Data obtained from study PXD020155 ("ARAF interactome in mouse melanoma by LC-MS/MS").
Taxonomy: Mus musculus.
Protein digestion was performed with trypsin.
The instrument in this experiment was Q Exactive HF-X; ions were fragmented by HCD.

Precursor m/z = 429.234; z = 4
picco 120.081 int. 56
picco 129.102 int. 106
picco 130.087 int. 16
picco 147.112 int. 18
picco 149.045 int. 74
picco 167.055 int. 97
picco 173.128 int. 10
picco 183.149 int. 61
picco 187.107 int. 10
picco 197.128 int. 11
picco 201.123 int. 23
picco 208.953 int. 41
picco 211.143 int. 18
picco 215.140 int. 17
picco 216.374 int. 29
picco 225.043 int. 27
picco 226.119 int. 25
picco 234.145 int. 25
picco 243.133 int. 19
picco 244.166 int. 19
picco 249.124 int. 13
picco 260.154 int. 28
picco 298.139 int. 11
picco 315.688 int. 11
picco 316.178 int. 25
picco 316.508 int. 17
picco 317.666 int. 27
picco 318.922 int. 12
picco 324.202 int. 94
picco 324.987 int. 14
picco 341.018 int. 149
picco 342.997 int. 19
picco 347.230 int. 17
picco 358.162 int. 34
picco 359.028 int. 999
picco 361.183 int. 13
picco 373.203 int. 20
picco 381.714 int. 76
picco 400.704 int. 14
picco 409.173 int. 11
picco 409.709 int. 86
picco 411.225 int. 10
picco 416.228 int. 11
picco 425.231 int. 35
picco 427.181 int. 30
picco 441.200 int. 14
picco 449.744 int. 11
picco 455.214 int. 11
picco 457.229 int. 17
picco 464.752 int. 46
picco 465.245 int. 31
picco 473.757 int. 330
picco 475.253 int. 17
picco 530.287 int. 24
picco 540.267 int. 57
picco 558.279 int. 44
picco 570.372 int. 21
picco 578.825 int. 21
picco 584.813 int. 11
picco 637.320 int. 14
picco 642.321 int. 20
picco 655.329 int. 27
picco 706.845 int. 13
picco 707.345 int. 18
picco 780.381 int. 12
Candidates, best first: {"IEDVTPIPSDSTRRK": "99%"}
Chemical formula: C72H124N22O26
Calculated monoisotopic mass: 1712.9057 Da
Explained intensity: 32%
Order not fixed by the main ion series: I1-E2, S11-R14
Fragment assignments: y1 +K 147.112 | y5++ 324.202 | y6++ +D 381.714 | y7++ +S 425.231 | y8++ +P 473.757 | y10++ +PI 578.825 | b2 +IE 243.133 | b3 +D 358.162 | b4 +V 457.229 | b5 +T 558.279 | b6 +P 655.329 | y1-H2O 129.102 | y1-NH3 130.087 | y5-NH3++ 315.688 | y6-NH3++ 373.203 | y7-H2O++ 416.228 | y8-H2O++ 464.752 | y8-NH3++ 465.245 | b5-H2O 540.267 | b6-H2O 637.320 | a2 215.140